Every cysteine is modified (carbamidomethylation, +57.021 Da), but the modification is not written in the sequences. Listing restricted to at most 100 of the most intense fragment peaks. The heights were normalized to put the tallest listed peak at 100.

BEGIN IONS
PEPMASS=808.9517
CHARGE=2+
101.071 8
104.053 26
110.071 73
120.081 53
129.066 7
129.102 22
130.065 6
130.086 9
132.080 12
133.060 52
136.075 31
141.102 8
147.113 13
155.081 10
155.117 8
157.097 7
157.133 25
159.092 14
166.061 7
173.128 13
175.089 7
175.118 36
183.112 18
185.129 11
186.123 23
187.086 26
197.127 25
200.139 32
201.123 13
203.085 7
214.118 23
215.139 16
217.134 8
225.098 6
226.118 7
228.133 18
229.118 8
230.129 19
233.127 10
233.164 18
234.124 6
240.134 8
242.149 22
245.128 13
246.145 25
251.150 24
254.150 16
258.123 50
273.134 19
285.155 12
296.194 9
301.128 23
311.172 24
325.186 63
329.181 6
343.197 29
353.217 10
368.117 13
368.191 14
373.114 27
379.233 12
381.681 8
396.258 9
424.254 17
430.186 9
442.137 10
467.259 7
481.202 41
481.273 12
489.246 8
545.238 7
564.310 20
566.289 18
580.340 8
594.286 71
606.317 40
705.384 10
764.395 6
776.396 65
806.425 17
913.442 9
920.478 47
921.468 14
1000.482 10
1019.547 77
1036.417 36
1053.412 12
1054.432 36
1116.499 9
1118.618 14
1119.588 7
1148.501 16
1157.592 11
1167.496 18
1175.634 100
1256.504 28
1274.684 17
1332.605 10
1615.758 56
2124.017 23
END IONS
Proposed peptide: no peptide assigned

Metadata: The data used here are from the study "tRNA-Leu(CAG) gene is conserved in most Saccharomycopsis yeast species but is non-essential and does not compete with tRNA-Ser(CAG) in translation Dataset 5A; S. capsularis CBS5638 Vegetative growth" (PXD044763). The biological source of the sample is Saccharomycopsis capsularis. Sample details: strain: CBS5638; material: cells; time: 3 days (vegetative growth); medium: YPD agar. The peptides come from proteins digested with trypsin. Instrument used: Q Exactive. Multiply charged fragments may be listed at their singly charged m/z, since the data were charge-deconvoluted.